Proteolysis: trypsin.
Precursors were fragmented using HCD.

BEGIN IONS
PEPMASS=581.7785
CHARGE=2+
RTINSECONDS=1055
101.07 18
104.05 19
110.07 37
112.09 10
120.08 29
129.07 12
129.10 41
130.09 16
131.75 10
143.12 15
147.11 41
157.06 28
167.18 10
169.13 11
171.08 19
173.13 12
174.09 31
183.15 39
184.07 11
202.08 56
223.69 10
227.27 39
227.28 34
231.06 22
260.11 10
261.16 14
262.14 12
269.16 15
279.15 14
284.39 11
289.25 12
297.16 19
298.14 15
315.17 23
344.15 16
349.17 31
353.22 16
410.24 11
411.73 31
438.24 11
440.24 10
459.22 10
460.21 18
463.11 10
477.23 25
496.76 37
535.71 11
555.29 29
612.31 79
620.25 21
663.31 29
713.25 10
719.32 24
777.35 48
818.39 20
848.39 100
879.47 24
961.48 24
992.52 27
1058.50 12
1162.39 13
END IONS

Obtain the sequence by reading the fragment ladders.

Precursor at m/z 581.7785 and 2+, hence neutral mass 1161.542 Da.

y series from the C-terminal end, starting value H2O + H+ (19.018):
y1 147.11: +128.09 = K
y2 262.14: +115.03 = D
y3 349.17: +87.03 = S
y4 477.23: +128.06 = Q
y5 663.31: +186.08 = W
y6 777.35: +114.04 = N
y7 848.39: +71.04 = A
y8 961.48: +113.09 = L/I
Remainder from the last y ion to MH+: 201.07 = a gap (could be N + S, in either order)

b series, read from the N-terminus, beginning at a proton (1.007):
b2 202.08: +201.07 = a gap (could be N + S, in either order)
b3 315.17: +113.09 = L/I

Combined: [201.07]LANWQSDK. These steps give only the mass of each gap. L stands for leucine or isoleucine, which have the same mass.

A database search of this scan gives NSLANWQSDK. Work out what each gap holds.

201.07 Da is NS, whose residues add up to 201.075.
Total: 1161.541 Da calculated, 1161.542 Da from the precursor.

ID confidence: 99%
Fragment matches: 147.11 -> y1, 262.14 -> y2, 349.17 -> y3, 477.23 -> y4, 663.31 -> y5, 777.35 -> y6, 848.39 -> y7, 961.48 -> y8, 202.08 -> b2, 315.17 -> b3, 129.10 -> y1-H2O, 130.09 -> y1-NH3, 459.22 -> y4-H2O, 460.21 -> y4-NH3, 184.07 -> b2-H2O, 297.16 -> b3-H2O, 298.14 -> b3-NH3, 174.09 -> a2, 101.07 -> Q immonium